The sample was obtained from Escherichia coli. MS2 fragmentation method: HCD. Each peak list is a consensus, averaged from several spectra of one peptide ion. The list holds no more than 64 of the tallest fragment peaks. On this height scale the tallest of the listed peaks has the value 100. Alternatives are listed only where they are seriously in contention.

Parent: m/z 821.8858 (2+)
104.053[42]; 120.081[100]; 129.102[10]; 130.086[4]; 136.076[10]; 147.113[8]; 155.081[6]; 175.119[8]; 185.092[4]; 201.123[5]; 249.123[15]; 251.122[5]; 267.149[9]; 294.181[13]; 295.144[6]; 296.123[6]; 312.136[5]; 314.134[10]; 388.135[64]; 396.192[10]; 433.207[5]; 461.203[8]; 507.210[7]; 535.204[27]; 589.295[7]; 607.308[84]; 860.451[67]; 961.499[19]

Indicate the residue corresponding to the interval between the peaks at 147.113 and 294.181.
The separation is 147.068, consistent with phenylalanine (F) at residue mass 147.068.

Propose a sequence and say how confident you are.
* C[Pyro-carbamidomethyl]LMFFTPGVPSEFK [99%]

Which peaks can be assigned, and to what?
mz,ion
147.113,y1
294.181,y2
607.308,y5
860.451,y8
961.499,y9
388.135,b3
535.204,b4
129.102,y1-H2O
130.086,y1-NH3
589.295,y5-H2O
507.210,a4
155.081,internal-PG
185.092,internal-PS
249.123,internal-FT
267.149,internal-FF-CO
295.144,internal-FF
296.123,internal-PSE-H2O
314.134,internal-PSE
396.192,internal-FFT
461.203,internal-PSEF
104.053,imm. M
120.081,imm. F